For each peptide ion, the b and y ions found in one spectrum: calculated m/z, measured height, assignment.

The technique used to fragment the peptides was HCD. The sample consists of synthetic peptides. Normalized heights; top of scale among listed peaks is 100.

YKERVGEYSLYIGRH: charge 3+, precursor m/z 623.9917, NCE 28
645.347 = 100 [y5];
482.283 = 69 [y4];
613.314 = 60 [b10²⁺];
369.199 = 50 [y3];
556.772 = 44 [b9²⁺];
789.905 = 36 [y13²⁺];
694.846 = 34 [b11²⁺];
323.177 = 25 [y5²⁺];
758.431 = 20 [y6];
513.256 = 18 [b8²⁺];
845.463 = 17 [y7];
156.077 = 16 [y1];
857.949 = 16 [b14²⁺];
1225.621 = 13 [b10];
751.388 = 12 [b12²⁺];
853.952 = 12 [y14²⁺];
379.719 = 11 [y6²⁺];
862.442 = 10 [b7];
1112.537 = 10 [b9];
423.235 = 9 [y7²⁺];
431.725 = 8 [b7²⁺];
241.645 = 7 [y4²⁺];
1025.505 = 7 [b8];
504.767 = 6 [y8²⁺];
292.166 = 5 [b2];
725.383 = 5 [y12²⁺];
1388.684 = 5 [b11];
312.178 = 3 [y2];
647.333 = 3 [y11²⁺];
1008.526 = 3 [y8];
421.208 = 2 [b3];
577.309 = 2 [b4];
597.799 = 2 [y10²⁺];
733.399 = 2 [b6];
211.108 = 1 [b3²⁺];
367.203 = 1 [b6²⁺];
676.378 = 1 [b5]

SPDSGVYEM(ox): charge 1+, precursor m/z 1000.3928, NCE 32
444.173 = 100 [b5];
543.241 = 100 [b6];
166.053 = 75 [y1];
300.119 = 75 [b3];
458.159 = 58 [y3];
295.096 = 38 [y2];
387.151 = 24 [b4];
706.304 = 18 [b7];
185.092 = 17 [b2];
835.347 = 12 [b8];
557.228 = 6 [y4];
913.361 = 4 [y8];
614.249 = 3 [y5];
701.281 = 3 [y6]

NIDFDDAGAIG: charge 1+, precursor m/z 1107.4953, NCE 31
228.134 = 100 [b2];
343.161 = 99 [b3];
919.379 = 48 [b9];
791.321 = 30 [b7];
848.342 = 29 [b8];
605.257 = 20 [b5];
490.230 = 15 [b4];
720.284 = 13 [b6]

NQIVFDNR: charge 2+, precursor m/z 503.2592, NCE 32
650.326 = 100 [y5];
763.410 = 77 [y6];
243.109 = 75 [b2];
289.162 = 58 [y2];
551.257 = 49 [y4];
356.193 = 23 [b3];
404.189 = 11 [y3];
175.119 = 5 [y1];
325.666 = 2 [y5²⁺];
455.261 = 2 [b4]